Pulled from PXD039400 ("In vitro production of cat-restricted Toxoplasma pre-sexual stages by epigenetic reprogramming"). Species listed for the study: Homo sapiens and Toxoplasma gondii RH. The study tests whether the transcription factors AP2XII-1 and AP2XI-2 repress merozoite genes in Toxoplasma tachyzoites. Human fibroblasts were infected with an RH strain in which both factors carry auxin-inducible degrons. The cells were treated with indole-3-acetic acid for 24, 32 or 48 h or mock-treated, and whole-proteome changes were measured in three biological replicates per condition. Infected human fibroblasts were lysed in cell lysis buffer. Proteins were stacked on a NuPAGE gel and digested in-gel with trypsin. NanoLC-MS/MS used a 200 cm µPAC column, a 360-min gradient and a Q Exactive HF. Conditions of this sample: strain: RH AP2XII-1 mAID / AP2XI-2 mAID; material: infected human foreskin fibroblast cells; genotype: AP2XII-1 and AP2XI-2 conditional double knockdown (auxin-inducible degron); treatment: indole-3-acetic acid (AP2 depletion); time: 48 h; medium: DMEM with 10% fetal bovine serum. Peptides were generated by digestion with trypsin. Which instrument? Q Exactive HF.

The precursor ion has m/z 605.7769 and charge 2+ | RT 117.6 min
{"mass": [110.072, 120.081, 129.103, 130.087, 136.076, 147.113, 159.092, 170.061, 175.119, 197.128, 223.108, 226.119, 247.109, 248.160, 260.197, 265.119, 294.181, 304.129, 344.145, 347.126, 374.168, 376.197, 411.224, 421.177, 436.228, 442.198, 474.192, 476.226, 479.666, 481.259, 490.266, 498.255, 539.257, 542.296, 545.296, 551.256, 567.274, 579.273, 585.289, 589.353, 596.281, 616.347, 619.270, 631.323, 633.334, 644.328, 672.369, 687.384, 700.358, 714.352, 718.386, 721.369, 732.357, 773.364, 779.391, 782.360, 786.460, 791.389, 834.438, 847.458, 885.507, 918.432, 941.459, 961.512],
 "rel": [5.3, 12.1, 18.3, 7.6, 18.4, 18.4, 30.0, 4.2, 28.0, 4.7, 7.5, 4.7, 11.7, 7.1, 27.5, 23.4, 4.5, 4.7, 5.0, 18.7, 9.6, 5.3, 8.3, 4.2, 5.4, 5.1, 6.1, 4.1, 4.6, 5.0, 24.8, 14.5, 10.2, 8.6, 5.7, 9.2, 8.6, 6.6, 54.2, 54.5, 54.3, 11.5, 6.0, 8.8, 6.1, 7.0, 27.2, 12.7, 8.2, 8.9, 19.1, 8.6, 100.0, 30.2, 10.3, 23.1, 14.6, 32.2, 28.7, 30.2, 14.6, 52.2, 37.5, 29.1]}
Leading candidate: EYWFSSYTK
Certainty: 0.99
PTMs: none
Chemical formula: C59H75N11O17
Monoisotopic mass: 1209.5342 Da
Error: +4.1 ppm
Share of listed intensity explained: 35%
Backbone bonds with an ion: 7 of 8
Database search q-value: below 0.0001
Source protein: Formin binding protein, putative (BN1205_107680, A0A125YQ81)
Organism: Toxoplasma gondii
Precursor neutral mass: 1209.539 Da
Residues whose order the peaks leave open: E1-Y2
Peak annotations: 120.081: F immonium, 129.103: y1-H2O, 130.087: y1-NH3, 136.076: Y immonium, 147.113: y1, 159.092: W immonium, 248.160: y2, 265.119: a2, 411.224: y3, 498.255: y4, 567.274: y5-H2O, 585.289: y5, 714.352: y6-H2O, 732.357: y6, 918.432: y7